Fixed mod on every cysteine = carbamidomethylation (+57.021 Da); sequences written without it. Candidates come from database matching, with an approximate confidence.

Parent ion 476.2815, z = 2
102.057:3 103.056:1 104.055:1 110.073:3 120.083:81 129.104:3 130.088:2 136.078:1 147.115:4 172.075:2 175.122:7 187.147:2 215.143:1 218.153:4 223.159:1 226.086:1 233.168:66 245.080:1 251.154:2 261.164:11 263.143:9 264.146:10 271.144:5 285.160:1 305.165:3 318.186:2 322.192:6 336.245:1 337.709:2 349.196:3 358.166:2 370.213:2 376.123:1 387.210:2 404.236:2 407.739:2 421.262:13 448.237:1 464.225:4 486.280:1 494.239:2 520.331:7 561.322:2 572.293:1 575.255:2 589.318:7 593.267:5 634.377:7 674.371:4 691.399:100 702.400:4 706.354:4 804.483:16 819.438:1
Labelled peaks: 175.122 -> y1; 322.192 -> y2; 421.262 -> y3; 520.331 -> y4; 634.377 -> y5; 691.399 -> y6; 804.483 -> y7; 261.164 -> b2; 318.186 -> b3; 305.165 -> y2-NH3; 404.236 -> y3-NH3; 674.371 -> y6-NH3; 233.168 -> a2; 172.075 -> int GN; 271.144 -> int GNV; 285.160 -> int LGN; 370.213 -> int GNVV; 120.083 -> Imm-F
Possible identities: {"FLGNVVFR": "99%"}
Theoretical neutral mass: 950.5338 Da
Precursor error: +15.4 ppm
Protein match: Heme chaperone HemW (hemN, A0A1D2LDX4)
Position in protein: 366-373
Precursor neutral mass: 950.548 Da
Looks chimeric with: ENIHIILEDMAK (3+), giving 147.115 -> y1; 218.153 -> y2; 349.196 -> y3; 464.225 -> y4; 593.267 -> y5; 706.354 -> y6; 819.438 -> y7

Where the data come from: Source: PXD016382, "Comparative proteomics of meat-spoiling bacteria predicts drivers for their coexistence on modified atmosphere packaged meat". Recorded for this sample: material: bacterial cells; medium: meat simulation medium; time: exponential growth phase. Enzyme used for proteolysis: trypsin. Run on Q Exactive HF-X, fragmented with HCD.